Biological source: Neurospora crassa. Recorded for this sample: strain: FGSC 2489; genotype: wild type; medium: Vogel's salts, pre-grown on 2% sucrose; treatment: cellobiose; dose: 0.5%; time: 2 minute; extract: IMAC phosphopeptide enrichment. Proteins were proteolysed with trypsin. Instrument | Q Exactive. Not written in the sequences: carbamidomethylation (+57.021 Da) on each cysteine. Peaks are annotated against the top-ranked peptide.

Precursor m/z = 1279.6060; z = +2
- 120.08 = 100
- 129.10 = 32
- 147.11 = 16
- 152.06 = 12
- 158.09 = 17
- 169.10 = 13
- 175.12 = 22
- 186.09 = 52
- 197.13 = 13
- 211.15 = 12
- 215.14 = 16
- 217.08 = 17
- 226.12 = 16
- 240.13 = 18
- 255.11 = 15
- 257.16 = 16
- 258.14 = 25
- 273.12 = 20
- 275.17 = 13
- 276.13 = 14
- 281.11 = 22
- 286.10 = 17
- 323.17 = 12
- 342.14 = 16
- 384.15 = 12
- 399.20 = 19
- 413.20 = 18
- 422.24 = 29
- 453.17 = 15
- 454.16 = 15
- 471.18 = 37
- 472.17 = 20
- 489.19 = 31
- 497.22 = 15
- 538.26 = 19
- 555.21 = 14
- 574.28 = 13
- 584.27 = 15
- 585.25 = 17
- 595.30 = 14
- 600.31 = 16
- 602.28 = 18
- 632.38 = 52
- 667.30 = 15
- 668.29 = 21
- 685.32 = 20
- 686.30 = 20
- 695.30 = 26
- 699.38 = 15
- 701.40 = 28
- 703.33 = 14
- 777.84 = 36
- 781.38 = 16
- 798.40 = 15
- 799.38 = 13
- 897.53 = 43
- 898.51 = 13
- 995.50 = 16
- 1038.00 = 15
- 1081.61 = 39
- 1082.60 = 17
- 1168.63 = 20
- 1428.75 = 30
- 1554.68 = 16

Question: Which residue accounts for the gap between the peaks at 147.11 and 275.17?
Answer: Here the gap is 128.06, a match for glutamine (Q) with its residue mass of 128.06.

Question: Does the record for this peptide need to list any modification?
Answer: Yes. To report: phosphorylation on S18.

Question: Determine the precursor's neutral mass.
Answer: 2557.197 Da, found by subtracting 1.00728 from the m/z and multiplying the difference by 2.

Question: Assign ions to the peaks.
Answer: {"147.11": "y1 +K", "275.17": "y2 +Q", "422.24": "y3 +F", "632.38": "y5 +PL", "799.38": "y6 +S[Phospho]", "995.50": "y8 +PV", "186.09": "b2 +NA", "273.12": "b3 +S", "489.19": "b5 +SE", "602.28": "b6 +I", "703.33": "b7 +T", "129.10": "y1-H2O", "257.16": "y2-H2O", "258.14": "y2-NH3", "701.40": "y6-H3PO4", "897.53": "y8-H3PO4", "1081.61": "y10-H3PO4", "1428.75": "y13-H3PO4", "255.11": "b3-H2O", "342.14": "b4-H2O", "471.18": "b5-H2O", "472.17": "b5-NH3", "584.27": "b6-H2O", "585.25": "b6-NH3", "685.32": "b7-H2O", "686.30": "b7-NH3", "798.40": "b8-H2O", "158.09": "a2", "197.13": "internal-PV", "211.15": "internal-PL", "215.14": "internal-IT", "217.08": "internal-SE", "276.13": "internal-FQ", "120.08": "imm. F"}

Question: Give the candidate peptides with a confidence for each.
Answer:
1) NASSEITLSEPYSPSPVS[Phospho]PLFQK - 0.99

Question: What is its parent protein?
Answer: NPCC-domain-containing protein (NCU06674, Q1K6Y6), residues 173 to 195.